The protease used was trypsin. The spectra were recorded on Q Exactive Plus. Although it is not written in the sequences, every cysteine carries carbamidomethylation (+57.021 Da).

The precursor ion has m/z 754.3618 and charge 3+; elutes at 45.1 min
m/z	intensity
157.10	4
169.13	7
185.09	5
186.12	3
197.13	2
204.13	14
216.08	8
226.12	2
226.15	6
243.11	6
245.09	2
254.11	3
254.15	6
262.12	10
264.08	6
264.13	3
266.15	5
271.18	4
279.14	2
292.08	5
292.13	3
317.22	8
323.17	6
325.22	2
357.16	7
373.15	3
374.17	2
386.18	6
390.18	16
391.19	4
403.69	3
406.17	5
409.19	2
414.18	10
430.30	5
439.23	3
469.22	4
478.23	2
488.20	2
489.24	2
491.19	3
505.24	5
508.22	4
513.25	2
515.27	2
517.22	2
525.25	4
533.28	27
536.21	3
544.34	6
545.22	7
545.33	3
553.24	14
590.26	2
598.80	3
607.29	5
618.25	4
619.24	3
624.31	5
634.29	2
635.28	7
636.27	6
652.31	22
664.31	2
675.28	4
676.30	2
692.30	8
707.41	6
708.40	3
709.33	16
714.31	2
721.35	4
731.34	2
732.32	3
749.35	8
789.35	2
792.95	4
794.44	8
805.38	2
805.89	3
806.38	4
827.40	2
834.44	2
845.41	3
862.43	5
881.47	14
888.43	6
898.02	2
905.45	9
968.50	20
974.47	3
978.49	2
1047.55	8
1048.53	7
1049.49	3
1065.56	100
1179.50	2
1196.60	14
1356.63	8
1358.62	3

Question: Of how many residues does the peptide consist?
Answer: A total of 20 residues.

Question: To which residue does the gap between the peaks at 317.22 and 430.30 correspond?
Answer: gap=113.08; residue=leucine or isoleucine (L/I); residue mass=113.08

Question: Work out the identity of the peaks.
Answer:
  204.13 y2
  317.22 y3
  430.30 y4
  544.34 y5
  707.41 y6
  794.44 y7
  881.47 y8
  968.50 y9
  1065.56 y10
  533.28 y10^2
  1196.60 y11
  598.80 y11^2
  1356.63 y12
  805.38 y15^2
  262.12 b2
  390.18 b3
  553.24 b4
  652.31 b5
  709.33 b6
  806.38 b7
  905.45 b8
  186.12 y2-H2O
  1047.55 y10-H2O
  1048.53 y10-NH3
  245.09 b2-NH3
  373.15 b3-NH3
  536.21 b4-NH3
  634.29 b5-H2O
  635.28 b5-NH3
  692.30 b6-NH3
  888.43 b8-NH3
  1179.50 b10-NH3
  525.25 a4
  624.31 a5
  157.10 internal VG
  169.13 internal PV-CO
  185.09 internal PS
  197.13 internal PV
  243.11 internal NQ
  254.15 internal VGP
  264.08 internal CM-CO
  264.13 internal QY-CO
  292.08 internal CM
  292.13 internal QY
  357.16 internal PVC
  391.19 internal QYV
  406.17 internal NQY
  414.18 internal GPVC
  478.23 internal SYNL
  505.24 internal NQYV
  805.89 y15^2 M+1

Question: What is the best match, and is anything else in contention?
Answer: FNQYVGPVCMPSSSYNLLGK (0.98)

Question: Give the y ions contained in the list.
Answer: y2, y3, y4, y5, y6, y7, y8, y9, y10, y11, y12 and y15.